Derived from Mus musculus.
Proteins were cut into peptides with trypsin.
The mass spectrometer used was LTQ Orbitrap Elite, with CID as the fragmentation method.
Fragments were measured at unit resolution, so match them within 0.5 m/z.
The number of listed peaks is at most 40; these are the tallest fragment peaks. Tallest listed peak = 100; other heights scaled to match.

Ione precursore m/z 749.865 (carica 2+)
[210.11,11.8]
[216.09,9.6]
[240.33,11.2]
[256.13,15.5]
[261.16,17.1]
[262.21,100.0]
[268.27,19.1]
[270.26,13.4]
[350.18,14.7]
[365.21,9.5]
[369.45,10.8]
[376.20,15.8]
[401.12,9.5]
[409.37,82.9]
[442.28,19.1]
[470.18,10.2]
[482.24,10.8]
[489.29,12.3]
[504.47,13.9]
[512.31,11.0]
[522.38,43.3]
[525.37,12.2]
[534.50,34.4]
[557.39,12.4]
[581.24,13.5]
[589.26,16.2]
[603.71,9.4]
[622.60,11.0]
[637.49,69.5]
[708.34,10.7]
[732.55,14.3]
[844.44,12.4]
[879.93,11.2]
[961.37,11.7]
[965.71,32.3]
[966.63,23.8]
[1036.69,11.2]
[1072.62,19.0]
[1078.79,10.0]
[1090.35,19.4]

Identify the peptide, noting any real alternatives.
ASDM[+15.9949]LSQLDLFSR (0.99)

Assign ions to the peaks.
262.21 y2; 409.37 y3; 522.38 y4; 637.49 y5; 965.71 y8; 1078.79 y9; 534.50 b5; 504.47 y4-H2O; 256.13 b3-H2O; 844.44 b8-H2O; 1072.62 b10-H2O; 732.55 y6-H2O or b7-NH3; 966.63 y8 isotope

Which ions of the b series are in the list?
b5.

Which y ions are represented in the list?
y2, y3, y4, y5, y8 and y9.

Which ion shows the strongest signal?
m/z 262.21 is identified as y2, representing the last 2 residues (SR), charge 1+.

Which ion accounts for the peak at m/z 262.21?
m/z 262.21 is identified as y2, representing the last 2 residues (SR), charge 1+.